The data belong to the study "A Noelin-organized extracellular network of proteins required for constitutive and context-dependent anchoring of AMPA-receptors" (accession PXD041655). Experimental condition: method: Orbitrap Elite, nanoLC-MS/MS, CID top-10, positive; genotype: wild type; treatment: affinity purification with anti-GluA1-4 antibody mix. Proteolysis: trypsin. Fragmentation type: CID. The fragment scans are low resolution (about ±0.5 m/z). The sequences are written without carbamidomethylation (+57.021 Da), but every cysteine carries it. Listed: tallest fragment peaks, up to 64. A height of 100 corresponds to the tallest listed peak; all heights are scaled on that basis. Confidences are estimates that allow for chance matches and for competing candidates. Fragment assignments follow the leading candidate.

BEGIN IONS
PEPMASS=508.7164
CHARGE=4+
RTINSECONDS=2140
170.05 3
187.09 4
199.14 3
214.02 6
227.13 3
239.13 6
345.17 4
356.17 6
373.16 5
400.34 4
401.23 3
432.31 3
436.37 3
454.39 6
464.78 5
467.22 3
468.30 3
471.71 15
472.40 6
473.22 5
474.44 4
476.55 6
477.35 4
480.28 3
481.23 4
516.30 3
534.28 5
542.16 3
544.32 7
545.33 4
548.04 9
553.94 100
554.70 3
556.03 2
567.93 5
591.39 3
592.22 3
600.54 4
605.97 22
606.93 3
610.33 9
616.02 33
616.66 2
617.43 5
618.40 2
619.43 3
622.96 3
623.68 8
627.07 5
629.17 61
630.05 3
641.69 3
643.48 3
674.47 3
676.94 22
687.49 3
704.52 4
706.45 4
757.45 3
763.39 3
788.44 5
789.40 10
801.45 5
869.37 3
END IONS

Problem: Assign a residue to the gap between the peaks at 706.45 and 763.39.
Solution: With a residue mass of 57.02, glycine (G) matches the gap of 56.94.

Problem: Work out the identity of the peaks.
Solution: y7 at 706.45, y8 +G at 763.39, y16+++ at 553.94, y17+++ +W at 616.02, b17+++ at 629.17, y16-H2O+++ at 548.04, y17-H2O+++ or y17-NH3+++ at 610.33, b17-NH3+++ or b17-H2O+++ at 623.68

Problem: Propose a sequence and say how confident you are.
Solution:
#1 WWYDKGECGSGGGDSKDK 99%

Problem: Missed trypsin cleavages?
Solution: 2 altogether: after K5 and K16.

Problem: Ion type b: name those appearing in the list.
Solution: b17.

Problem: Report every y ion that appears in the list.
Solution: y7, y8, y16 and y17.

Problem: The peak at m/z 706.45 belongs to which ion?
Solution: That peak, m/z 706.45, is y7: the last 7 residues (GGDSKDK), charge 1+.